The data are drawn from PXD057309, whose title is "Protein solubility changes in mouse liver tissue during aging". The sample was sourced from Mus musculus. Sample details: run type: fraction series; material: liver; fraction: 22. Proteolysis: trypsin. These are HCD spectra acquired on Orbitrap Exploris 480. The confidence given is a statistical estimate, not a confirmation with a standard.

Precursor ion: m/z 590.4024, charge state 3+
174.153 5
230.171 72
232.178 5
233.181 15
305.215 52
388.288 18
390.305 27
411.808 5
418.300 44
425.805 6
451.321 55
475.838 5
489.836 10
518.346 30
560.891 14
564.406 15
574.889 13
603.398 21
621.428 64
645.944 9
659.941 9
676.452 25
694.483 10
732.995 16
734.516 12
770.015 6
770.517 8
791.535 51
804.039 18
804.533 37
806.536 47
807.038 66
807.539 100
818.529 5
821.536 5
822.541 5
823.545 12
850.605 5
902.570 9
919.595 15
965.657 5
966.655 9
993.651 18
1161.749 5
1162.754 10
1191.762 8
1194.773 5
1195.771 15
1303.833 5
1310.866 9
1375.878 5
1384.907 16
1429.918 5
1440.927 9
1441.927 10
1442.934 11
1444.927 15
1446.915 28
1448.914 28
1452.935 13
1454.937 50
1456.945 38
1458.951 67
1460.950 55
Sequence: (tmtpro)-IK(tmtpro)QGLGLK(tmtpro)
Assignment confidence: 99%
Alternatives: none in contention
Modifications: a TMTpro tag on the N-terminus, a TMTpro tag on K2 and a TMTpro tag on K8; Molecular formula: C63[13C]21H148N14[15N]6O19; Error: +5.5 ppm; Share of listed intensity explained: 33%; Bond coverage: 7 of 7; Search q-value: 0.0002; Protein match: Argininosuccinate synthase (Ass1, P16460); Taxon: Mus musculus; Precursor neutral mass: 1768.185 Da
Labelled peaks: whole tag = 305.215 | a1 = 390.305 | b1 = 418.300 | b2^2 = 425.805 | y1 = 451.321 | b3^2 = 489.836 | b4^2 = 518.346 | y2 = 564.406 | b5^2 = 574.889 | b6^2 = 603.398 | y3 = 621.428 | b7^2 = 659.941 | y7^2 = 676.452 | y4 = 734.516 | y5 = 791.535 | b2 = 850.605 | y6-NH3 = 902.570 | y6 = 919.595